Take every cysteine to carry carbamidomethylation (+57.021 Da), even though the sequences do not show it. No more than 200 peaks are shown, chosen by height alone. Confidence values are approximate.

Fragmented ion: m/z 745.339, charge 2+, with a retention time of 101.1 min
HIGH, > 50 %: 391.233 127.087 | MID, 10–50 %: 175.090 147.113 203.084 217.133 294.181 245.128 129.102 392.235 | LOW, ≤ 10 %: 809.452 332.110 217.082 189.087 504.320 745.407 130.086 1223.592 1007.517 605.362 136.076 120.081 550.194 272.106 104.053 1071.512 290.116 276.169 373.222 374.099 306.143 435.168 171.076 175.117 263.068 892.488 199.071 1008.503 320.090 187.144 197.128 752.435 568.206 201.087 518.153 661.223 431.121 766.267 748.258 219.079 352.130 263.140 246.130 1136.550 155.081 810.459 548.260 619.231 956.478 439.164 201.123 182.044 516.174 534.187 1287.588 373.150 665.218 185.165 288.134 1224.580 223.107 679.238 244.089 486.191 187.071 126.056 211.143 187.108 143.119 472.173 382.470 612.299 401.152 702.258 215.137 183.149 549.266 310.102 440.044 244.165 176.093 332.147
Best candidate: SMAEDM[Oxidation]GFTIPFK
Match confidence: very high
Mods: oxidation on M6; Molecular formula: C66H100N14O21S2; Share of listed intensity explained: 47%; Bond coverage: 11 of 12; Neutral mass: 1488.663 Da
Fragment assignments: 104.053 Imm-M; 120.081 Imm-F; 129.102 y1-H2O; 130.086 y1-NH3; 147.113 y1; 219.079 b2; 272.106 b3-H2O; 276.169 y2-H2O; 288.134 int GFT-H2O; 290.116 b3; 294.181 y2; 306.143 int GFT; 320.090 int DM[Oxidation]G; 352.130 int M[Oxidation]GF; 373.222 y3-H2O; 391.233 y3; 392.235 y3 isotope; 401.152 b4-H2O; 504.320 y4; 516.174 b5-H2O; 534.187 b5; 605.362 y5; 752.435 y6; 809.452 y7; 810.459 y7 isotope; 892.488 y8-CH4SO; 956.478 y8; 1007.517 y9-CH4SO; 1071.512 y9

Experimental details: Fecal proteins reduced (DTT), alkylated (iodoacetamide), SP3 bead clean-up, trypsin digestion, two peptide elution fractions; nanoLC on Acclaim PepMap C18 coupled via TriVersa NanoMate to Q Exactive HF, full MS 350-1550 m/z at 120,000 resolution, label-free. Sample details: organism: human gut metagenome; material: feces; clinical group: idiopathic REM sleep behaviour disorder. The digestion used trypsin. Note that the instrument was Q Exactive HF.